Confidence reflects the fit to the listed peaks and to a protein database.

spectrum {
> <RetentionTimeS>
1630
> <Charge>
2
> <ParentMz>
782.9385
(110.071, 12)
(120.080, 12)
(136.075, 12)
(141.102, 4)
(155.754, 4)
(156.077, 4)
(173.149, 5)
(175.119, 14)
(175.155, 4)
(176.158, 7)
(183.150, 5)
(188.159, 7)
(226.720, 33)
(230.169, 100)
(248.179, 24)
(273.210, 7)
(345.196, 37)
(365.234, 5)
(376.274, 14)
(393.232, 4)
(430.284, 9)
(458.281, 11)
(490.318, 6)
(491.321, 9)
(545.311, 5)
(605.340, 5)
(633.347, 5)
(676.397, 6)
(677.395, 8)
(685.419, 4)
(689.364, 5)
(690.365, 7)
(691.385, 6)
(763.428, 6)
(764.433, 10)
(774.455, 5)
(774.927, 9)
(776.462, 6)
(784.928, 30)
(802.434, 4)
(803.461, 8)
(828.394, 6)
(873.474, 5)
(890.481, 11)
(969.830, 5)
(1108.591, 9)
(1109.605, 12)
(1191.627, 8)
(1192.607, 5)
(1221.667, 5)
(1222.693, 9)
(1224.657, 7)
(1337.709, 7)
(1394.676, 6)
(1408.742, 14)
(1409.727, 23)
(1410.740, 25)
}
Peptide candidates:
1. [+229.1629]-DISSGLSWNK[+229.1629] (99%)
Chemical formula: C64[13C]8H115N15[15N]2O21
Calculated mass: 1563.8663 Da
Precursor error: -2.4 ppm
Bond coverage: 8 of 9
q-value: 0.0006
Observed mass: 1563.862 Da
Peak identities: 376.274: y1+, 490.318: y2+, 676.397: y3+, 763.428: y4+, 345.196: b1+, 458.281: b2+, 545.311: b3+, 689.364: b5+, 430.284: a2+, 230.169: whole tag

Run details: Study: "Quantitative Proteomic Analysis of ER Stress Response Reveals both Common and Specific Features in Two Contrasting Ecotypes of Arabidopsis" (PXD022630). Sample from Arabidopsis thaliana. Sample conditions: material: whole seedlings. Protein cleavage by trypsin. Measured on Q Exactive (HCD).